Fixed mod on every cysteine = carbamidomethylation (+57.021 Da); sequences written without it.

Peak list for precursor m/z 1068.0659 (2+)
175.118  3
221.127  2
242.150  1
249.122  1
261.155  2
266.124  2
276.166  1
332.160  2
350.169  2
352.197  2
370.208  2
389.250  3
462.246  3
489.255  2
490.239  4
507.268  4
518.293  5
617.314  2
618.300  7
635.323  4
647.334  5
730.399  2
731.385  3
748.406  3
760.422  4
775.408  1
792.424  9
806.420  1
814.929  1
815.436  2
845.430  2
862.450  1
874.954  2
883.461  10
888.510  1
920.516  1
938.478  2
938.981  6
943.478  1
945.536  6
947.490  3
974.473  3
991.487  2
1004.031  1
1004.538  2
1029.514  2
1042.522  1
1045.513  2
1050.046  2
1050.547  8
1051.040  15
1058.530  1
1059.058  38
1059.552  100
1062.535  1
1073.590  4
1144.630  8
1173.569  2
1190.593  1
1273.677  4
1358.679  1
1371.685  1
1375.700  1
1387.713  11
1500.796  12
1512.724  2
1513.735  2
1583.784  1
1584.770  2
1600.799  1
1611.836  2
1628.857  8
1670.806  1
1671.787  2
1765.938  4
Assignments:
ion	m/z
y1	175.118
y2	276.166
y3	389.250
y4	518.293
y5	647.334
y6	760.422
y7	888.510
y8	945.536
y9	1073.590
y10	1144.630
y11	1273.677
y12	1387.713
y13	1500.796
y14	1628.857
y14++	814.929
y15	1765.938
y15++	883.461
y16++	947.490
y17++	1004.031
b2	242.150
b3	370.208
b4	507.268
b5	635.323
b6	748.406
b7	862.450
b8	991.487
b9	1062.535
b10	1190.593
b12	1375.700
y14-NH3	1611.836
y14-NH3++	806.420
y15-NH3++	874.954
y16-H2O++	938.478
y16-NH3++	938.981
b3-H2O	352.197
b4-H2O	489.255
b4-NH3	490.239
b5-H2O	617.314
b5-NH3	618.300
b6-H2O	730.399
b6-NH3	731.385
b7-NH3	845.430
b8-NH3	974.473
b9-NH3	1045.513
b10-NH3	1173.569
b12-NH3	1358.679
b14-NH3	1600.799
p-H2O++	1059.058
p-NH3++	1059.552
internal-QH	266.124
y14++ 13C	815.436
y17++ 13C	1004.538
Proposed peptides:
- QLQHQLNEAQGKIEELTR, 99%
Mods: none
Formula: C90H151N29O31
Monoisotopic mass: 2134.1131 Da
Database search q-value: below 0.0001
Residues the ladder does not order: none
Probably mixed in: TFTLSASNNNYKPGTYINK/2 at m/z 1067.04, with b2 249.122, y2 261.155, b3 350.169, y7 792.424, y8 920.516, y14 1583.784, y15 1670.806

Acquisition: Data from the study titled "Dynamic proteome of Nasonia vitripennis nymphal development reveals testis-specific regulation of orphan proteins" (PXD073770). Origin (species): Nasonia vitripennis. The proteins had been digested by trypsin. These spectra were measured on Q Exactive HF.